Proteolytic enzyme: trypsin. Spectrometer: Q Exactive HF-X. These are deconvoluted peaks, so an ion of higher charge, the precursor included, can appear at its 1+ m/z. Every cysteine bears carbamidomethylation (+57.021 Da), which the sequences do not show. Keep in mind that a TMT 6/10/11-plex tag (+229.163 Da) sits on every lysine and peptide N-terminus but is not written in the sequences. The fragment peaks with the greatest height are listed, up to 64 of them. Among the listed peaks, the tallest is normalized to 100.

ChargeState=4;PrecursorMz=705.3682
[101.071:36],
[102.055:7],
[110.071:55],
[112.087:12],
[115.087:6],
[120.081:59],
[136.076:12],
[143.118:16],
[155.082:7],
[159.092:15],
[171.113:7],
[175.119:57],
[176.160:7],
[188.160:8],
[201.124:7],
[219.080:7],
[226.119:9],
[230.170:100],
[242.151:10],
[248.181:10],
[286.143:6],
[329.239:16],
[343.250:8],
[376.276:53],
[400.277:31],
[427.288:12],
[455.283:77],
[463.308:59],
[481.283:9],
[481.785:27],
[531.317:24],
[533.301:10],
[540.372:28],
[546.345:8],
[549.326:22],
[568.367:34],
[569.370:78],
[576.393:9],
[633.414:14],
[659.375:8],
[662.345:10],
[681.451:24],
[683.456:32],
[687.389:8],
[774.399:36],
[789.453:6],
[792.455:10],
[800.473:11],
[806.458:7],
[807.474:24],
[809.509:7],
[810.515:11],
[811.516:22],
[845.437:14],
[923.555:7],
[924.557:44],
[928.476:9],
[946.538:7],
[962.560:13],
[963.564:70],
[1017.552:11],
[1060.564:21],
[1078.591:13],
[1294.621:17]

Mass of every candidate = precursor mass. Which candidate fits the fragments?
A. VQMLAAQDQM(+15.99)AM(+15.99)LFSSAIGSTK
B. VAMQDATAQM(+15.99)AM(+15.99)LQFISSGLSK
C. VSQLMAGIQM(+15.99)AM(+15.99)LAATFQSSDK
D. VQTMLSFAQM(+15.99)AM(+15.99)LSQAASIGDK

Result: B, VAMQDATAQM(+15.99)AM(+15.99)LQFISSGLSK.

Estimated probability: 0.99
Peak annotations: 376.276 y1 | 463.308 y2 | 576.393 y3 | 633.414 y4 | 807.474 y6 | 329.239 b1 | 400.277 b2 | 531.317 b3 | 659.375 b4 | 774.399 b5 | 845.437 b6 | 928.476 b7-H2O | 101.071 immonium Q | 120.081 immonium F | 230.170 tag ion